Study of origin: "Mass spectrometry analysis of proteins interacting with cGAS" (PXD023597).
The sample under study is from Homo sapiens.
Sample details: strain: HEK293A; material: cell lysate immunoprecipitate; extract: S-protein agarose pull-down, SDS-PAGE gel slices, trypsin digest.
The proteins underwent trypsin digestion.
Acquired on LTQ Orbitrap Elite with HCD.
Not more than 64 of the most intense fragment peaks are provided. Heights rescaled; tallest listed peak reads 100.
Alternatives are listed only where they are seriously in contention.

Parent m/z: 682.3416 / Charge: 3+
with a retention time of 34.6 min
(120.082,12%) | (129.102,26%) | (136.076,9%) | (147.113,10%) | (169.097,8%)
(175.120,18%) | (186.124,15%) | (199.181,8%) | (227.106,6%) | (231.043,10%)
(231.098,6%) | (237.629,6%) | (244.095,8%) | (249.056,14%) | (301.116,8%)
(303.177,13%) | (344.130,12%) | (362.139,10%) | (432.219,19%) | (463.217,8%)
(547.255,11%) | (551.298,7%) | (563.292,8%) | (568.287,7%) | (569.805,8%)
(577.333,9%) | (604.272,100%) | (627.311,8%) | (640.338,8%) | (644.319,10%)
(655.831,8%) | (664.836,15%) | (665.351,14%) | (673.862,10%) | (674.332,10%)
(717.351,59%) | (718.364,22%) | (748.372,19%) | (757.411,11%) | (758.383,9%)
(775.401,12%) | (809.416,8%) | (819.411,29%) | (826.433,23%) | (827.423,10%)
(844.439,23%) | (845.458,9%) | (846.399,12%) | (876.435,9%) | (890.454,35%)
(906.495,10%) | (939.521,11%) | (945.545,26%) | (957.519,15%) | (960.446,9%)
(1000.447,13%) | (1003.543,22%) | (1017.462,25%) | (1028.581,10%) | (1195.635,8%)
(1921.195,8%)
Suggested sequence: ESLK[Carbamidomethyl]ELSLAGNELGDEGAR [30%] or [Carbamidomethyl]-ESLKELSLAGNELGDEGAR [25%] or ESLKE[Carbamidomethyl]LSLAGNELGDEGAR [10%] or E[Carbamidomethyl]SLKELSLAGNELGDEGAR [5%] or another sequence or form [30%]
Observed mass: 2044.003 Da
Peak annotations for the leading candidate:
(120.082,12%) "n/a" | (129.102,26%) "n/a" | (136.076,9%) "n/a" | (147.113,10%) "n/a" | (169.097,8%) "n/a"
(175.120,18%) "y1" | (186.124,15%) "n/a" | (199.181,8%) "n/a" | (227.106,6%) "n/a" | (231.043,10%) "n/a"
(231.098,6%) "n/a" | (237.629,6%) "n/a" | (244.095,8%) "internal NE" | (249.056,14%) "n/a" | (301.116,8%) "internal GNE"
(303.177,13%) "y3" | (344.130,12%) "n/a" | (362.139,10%) "n/a" | (432.219,19%) "y4" | (463.217,8%) "n/a"
(547.255,11%) "y5" | (551.298,7%) "n/a" | (563.292,8%) "n/a" | (568.287,7%) "n/a" | (569.805,8%) "n/a"
(577.333,9%) "n/a" | (604.272,100%) "y6" | (627.311,8%) "n/a" | (640.338,8%) "n/a" | (644.319,10%) "b5"
(655.831,8%) "b12-H2O++" | (664.836,15%) "b12++" | (665.351,14%) "n/a" | (673.862,10%) "n/a" | (674.332,10%) "n/a"
(717.351,59%) "y7" | (718.364,22%) "n/a" | (748.372,19%) "n/a" | (757.411,11%) "b6" | (758.383,9%) "n/a"
(775.401,12%) "n/a" | (809.416,8%) "n/a" | (819.411,29%) "n/a" | (826.433,23%) "b7-H2O" | (827.423,10%) "b7-NH3"
(844.439,23%) "b7" | (845.458,9%) "n/a" | (846.399,12%) "y8" | (876.435,9%) "n/a" | (890.454,35%) "n/a"
(906.495,10%) "n/a" | (939.521,11%) "b8-H2O" | (945.545,26%) "n/a" | (957.519,15%) "b8" | (960.446,9%) "y9"
(1000.447,13%) "y10-NH3" | (1003.543,22%) "n/a" | (1017.462,25%) "y10" | (1028.581,10%) "b9" | (1195.635,8%) "n/a"
(1921.195,8%) "n/a"